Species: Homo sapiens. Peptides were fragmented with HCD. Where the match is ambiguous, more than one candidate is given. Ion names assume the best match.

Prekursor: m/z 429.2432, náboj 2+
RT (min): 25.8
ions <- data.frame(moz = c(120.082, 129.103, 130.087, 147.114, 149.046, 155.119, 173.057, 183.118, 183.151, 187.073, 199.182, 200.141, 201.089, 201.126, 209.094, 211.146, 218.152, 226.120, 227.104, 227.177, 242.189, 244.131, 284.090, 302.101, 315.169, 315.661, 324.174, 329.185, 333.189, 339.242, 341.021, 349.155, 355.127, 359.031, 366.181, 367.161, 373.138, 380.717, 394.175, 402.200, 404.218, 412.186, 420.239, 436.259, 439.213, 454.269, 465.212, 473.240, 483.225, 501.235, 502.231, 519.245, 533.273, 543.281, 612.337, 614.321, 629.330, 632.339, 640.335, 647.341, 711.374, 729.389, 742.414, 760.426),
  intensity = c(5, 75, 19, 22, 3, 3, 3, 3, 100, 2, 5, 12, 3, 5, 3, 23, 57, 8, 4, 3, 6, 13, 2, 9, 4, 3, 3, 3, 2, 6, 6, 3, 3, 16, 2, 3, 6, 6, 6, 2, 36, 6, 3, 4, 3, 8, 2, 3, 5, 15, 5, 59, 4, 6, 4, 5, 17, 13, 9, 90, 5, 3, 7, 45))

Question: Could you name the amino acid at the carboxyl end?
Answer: The residue is lysine (K).

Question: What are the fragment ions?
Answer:
ion	m/z
y1 +K	147.114
y2 +A	218.152
y4 +GE	404.218
y5 +D	519.245
y6 +K	647.341
y6^2	324.174
y7 +L	760.426
y7^2	380.717
b2 +PL	211.146
b3 +K	339.242
b4 +D	454.269
b6 +GE	640.335
b7 +A	711.374
y1-H2O	129.103
y1-NH3	130.087
y2-H2O	200.141
y2-NH3	201.126
y3-H2O	329.185
y5-H2O	501.235
y6-H2O	629.330
y6-H2O^2	315.169
y6-NH3^2	315.661
y7-H2O	742.414
b4-H2O	436.259
a2	183.151
a6	612.337
parent-H2O^2	420.239
int DG	173.057
int GE	187.073
int EA	201.089
int LK	242.189
int KD	244.131
int DGE-H2O	284.090
int DGE	302.101
int DGEA	373.138

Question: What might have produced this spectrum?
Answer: PLKDGEAK
Probability: 99%